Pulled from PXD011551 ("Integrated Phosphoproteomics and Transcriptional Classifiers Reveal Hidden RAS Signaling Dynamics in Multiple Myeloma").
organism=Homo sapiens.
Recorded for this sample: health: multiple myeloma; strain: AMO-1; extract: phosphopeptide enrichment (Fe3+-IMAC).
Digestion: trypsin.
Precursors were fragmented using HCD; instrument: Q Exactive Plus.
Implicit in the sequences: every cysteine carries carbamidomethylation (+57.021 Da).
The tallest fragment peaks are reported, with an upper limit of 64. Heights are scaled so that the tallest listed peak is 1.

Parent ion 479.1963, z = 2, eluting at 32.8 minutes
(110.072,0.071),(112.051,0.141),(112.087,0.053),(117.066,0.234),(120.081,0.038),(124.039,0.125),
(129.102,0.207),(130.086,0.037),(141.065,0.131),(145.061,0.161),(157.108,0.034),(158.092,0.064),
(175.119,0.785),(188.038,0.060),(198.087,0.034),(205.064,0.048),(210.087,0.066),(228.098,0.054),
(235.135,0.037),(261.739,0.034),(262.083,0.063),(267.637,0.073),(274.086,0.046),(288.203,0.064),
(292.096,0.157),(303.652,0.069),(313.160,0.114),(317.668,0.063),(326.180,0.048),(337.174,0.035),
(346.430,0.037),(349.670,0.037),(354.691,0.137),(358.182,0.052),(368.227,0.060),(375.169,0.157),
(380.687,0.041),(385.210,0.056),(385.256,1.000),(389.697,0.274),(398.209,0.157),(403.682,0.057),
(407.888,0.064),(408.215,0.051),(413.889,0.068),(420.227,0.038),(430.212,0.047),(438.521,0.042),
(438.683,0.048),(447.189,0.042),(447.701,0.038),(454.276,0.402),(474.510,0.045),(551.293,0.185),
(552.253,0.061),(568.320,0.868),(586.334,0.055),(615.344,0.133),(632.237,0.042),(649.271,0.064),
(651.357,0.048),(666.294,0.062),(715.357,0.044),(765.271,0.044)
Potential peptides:
  SGM(+15.99)NS(+79.97)PLR	secure
Molecular formula: C34H61N12O16PS; Calculated monoisotopic mass: 956.3787 Da; Mass error: -0.7 ppm; Intensity explained: 57%; Backbone bonds with an ion: 6 of 7; Source protein: Zinc finger protein 148 (ZNF148, Q9UQR1); Protein positions: 661-668; Protein's organism: Homo sapiens; Precursor neutral mass: 956.378 Da; Residues the ladder does not order: S1-G2
Peaks accounted for:
112.087  imm R-NH3
117.066  a2
145.061  b2
157.108  y1-H2O
158.092  y1-NH3
175.119  y1
205.064  internal GM(+15.99)
228.098  b3-CH4SO
262.083  internal M(+15.99)N
274.086  b3-H2O
288.203  y2
292.096  b3
358.182  y6-H3PO4^2
368.227  y3-NH3
385.256  y3
430.212  precursor-H3PO4^2
454.276  y4-H3PO4
552.253  y4
568.320  y5-H3PO4
649.271  y5-NH3
666.294  y5
715.357  y6-H3PO4